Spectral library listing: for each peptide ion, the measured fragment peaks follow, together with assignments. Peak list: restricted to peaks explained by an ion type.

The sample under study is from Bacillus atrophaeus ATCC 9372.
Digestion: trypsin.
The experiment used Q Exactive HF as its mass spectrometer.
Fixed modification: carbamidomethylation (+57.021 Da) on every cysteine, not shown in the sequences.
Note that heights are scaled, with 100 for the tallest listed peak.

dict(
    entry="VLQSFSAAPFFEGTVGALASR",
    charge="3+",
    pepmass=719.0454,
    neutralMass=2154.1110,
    mz=np.array([574.330, 831.465, 673.401, 960.505, 185.165, 333.187, 175.118, 1107.570, 517.303, 804.414, 245.128, 242.149, 521.236, 942.483, 446.270, 774.441, 676.353, 392.197, 1089.556, 1333.679]),
    intensity=np.array([100, 48, 30, 22, 17, 16, 16, 15, 15, 14, 14, 14, 14, 14, 12, 11, 11, 11, 10, 10]),
    assignment=["y6+", "y9+", "y7+", "y10+", "a2+", "y3+", "y1+", "y11+", "y5+", "b8+", "y2-NH3+", "int LQ", "int PFFE", "y10-H2O+", "y4+", "y8+", "y13++", "int PFF", "y11-H2O+", "y13-H2O+"]
)
Probability correct: 99%

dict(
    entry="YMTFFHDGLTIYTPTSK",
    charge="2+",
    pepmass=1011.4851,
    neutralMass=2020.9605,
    mz=np.array([432.244, 1332.680, 533.294, 234.145, 696.356, 1080.592, 414.234, 1572.719, 1112.483, 378.146, 910.487, 295.110, 1308.604, 267.116, 396.154, 666.840, 942.377, 1489.676, 1479.745, 827.353, 1590.724, 1002.983, 1326.616, 864.437, 1213.531, 216.134, 1002.486, 525.216]),
    intensity=np.array([100, 32, 25, 24, 21, 21, 18, 17, 17, 17, 16, 16, 15, 15, 15, 14, 13, 13, 13, 13, 12, 12, 11, 11, 11, 8, 8, 8]),
    assignment=["y4+", "y12+", "y5+", "y2+", "y6+", "y10+", "y4-H2O+", "b13-H2O+", "b9+", "b3-H2O+", "y8+", "b2+", "b11-H2O+", "a2+", "b3+", "y12++", "b7+", "b12+", "y13+", "b6+", "b13+", "precursor-H2O++ M+1", "b11+", "y15++", "b10+", "y2-H2O+", "precursor-H2O++", "b4-H2O+"]
)
Probability correct: 99%